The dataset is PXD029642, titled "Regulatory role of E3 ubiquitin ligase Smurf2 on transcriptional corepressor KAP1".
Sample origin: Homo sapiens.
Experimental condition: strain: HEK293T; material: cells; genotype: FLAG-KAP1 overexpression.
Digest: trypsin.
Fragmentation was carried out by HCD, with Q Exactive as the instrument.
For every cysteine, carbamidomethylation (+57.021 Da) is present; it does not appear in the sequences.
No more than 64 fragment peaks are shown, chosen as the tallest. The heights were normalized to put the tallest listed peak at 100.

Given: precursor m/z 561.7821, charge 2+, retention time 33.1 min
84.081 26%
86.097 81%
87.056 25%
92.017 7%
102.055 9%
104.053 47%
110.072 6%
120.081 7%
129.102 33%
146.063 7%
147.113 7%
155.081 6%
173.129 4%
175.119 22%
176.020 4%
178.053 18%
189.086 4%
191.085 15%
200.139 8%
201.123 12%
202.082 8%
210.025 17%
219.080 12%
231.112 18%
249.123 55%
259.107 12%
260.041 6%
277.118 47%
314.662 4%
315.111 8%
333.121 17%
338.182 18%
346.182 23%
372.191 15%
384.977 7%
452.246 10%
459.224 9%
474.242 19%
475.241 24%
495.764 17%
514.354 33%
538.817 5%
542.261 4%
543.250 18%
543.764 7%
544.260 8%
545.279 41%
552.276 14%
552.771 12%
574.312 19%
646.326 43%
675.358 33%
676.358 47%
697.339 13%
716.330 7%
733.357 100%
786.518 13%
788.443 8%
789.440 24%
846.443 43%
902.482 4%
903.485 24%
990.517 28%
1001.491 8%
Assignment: EFLSTAQGNR
Confidence: 99%
Chemical formula: C47H75N15O17
Monoisotopic mass: 1121.5465 Da
Bonds covered: 7 of 9
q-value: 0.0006
From protein: Zinc finger protein 761 (ZNF761, Q86XN6)
Location: 57-66
Species: Homo sapiens
Measured neutral mass: 1121.550 Da
Order not fixed by the main ion series: E1-F2, G8-N9
Fragment matches:
733.36 → y7
86.10 → Imm-L/I
249.12 → a2
277.12 → b2
846.44 → y8
646.33 → y6
545.28 → y5
87.06 → Imm-N
346.18 → y3
175.12 → y1
474.24 → y4
372.19 → b3-H2O
201.12 → int(LS)
552.77 → precursor-H2O^2+
259.11 → b2-H2O
459.22 → b4-H2O
102.06 → a1
120.08 → Imm-F
716.33 → y7-NH3
189.09 → int(ST)
173.13 → int(LS-CO)
314.66 → y6-H2O^2+
Likely interfering peptide: MSNLTVHYR/2 at m/z 560.78, with b2 219.08, b3 333.12, y2 338.18, y3 475.24, y4 574.31, y5 675.36, y6 788.44, y7 902.48